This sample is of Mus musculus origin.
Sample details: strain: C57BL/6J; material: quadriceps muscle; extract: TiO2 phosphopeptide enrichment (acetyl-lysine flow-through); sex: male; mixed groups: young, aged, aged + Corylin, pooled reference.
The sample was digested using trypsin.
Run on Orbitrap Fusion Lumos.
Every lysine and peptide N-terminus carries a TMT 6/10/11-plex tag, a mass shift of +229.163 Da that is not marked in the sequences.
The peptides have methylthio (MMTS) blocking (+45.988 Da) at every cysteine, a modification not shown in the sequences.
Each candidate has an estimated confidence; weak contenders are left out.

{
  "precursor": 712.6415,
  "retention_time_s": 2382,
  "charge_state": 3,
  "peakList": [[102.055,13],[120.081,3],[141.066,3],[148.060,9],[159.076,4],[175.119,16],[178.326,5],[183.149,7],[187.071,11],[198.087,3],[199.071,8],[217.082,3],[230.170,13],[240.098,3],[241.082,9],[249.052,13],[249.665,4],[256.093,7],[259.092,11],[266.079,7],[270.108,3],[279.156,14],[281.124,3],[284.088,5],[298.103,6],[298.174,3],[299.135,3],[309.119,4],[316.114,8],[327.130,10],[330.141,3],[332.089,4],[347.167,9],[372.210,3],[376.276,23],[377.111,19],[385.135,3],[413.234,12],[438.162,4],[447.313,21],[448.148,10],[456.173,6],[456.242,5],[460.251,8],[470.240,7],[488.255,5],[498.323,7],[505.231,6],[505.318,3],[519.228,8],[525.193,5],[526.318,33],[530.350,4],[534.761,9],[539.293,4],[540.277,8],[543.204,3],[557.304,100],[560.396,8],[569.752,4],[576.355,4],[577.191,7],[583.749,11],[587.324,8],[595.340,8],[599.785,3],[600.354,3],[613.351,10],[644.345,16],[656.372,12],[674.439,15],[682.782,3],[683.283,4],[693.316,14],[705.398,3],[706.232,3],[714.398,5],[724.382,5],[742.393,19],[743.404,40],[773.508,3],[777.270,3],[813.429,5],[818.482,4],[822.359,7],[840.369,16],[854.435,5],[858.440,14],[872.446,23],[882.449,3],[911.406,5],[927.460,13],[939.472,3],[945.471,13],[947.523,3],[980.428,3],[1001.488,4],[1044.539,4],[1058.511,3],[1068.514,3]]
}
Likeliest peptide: GGS[Phospho]ISEAS[Phospho]GEESVPLGDR, probability 99%
Modified residues: phosphorylation on S3 and phosphorylation on S8
Mass error: +0.1 ppm
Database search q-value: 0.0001
Taxon: Mus musculus
Precursor neutral mass: 2134.903 Da
Stretches of unproven order: G1-E6, G16-D17
Marked peaks:
y1: 175.119
y3: 347.167
y4: 460.251
y5: 557.304
y5 2+: 279.156
y6: 656.372
y7: 743.404
y8: 872.446
y9: 1001.488
y10: 1058.511
b6: 840.369
b7: 911.406
y3-NH3: 330.141
y5-H2O: 539.293
y5-NH3: 540.277
y8-H2O: 854.435
y12-H3PO4 2+: 599.785
b3-H3PO4: 413.234
b4-H3PO4: 526.318
b5-H3PO4: 613.351
b5-H2O: 693.316
b6-H3PO4: 742.393
b6-H2O: 822.359
b7-H3PO4: 813.429
b8-H3PO4: 980.428
int. GE-CO: 159.076
int. GE: 187.071
int. SE-H2O: 199.071
int. SE: 217.082
int. EE-H2O: 241.082
int. EE: 259.092
int. GEE-H2O: 298.103
int. GEE: 316.114
imm. E: 102.055
whole tag: 230.170